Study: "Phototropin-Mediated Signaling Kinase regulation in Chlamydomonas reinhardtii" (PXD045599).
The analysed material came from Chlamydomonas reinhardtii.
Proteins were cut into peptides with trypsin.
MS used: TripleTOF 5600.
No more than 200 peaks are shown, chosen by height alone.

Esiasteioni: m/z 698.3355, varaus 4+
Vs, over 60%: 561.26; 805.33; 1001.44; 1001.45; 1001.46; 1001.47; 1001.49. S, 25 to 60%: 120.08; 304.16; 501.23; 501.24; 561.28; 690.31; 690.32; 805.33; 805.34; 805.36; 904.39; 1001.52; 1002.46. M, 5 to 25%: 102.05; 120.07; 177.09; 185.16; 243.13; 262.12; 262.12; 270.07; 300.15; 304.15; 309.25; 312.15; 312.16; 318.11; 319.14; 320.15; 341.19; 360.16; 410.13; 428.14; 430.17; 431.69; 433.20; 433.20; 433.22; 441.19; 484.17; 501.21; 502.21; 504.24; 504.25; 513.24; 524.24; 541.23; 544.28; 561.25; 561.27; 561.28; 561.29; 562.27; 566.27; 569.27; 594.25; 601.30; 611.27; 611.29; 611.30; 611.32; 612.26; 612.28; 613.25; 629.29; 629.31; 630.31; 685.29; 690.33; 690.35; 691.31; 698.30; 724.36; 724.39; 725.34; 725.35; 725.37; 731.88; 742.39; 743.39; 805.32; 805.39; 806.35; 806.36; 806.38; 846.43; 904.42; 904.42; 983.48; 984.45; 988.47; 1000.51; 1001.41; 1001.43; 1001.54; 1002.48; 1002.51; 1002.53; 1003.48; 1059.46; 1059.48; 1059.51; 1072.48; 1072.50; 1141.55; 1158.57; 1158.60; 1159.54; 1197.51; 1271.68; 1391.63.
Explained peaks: 304.16 [y2], 433.20 [y3], 504.24 [y4], 561.26 [y5], 690.31 [y6], 805.33 [y7], 904.39 [y8], 1001.45 [y9], 501.23 [y9++], 1072.48 [y10], 629.29 [b7], 1059.48 [b11], 428.14 [b5-NH3], 541.23 [b6-NH3], 611.29 [b7-H2O], 612.26 [b7-NH3], 724.36 [b8-H2O], 725.34 [b8-NH3], 601.30 [a7], 318.11 [int MDA], 360.16 [int LMD], 120.08 [F immonium]
Sequence: SANGDLALMDAVLEGFNAPVDEGAEER
How sure: highly likely
Also possible: none close
Mods: none
Error: +11.3 ppm
Organism: Chlamydomonas reinhardtii
Termini: one end was not made by the enzyme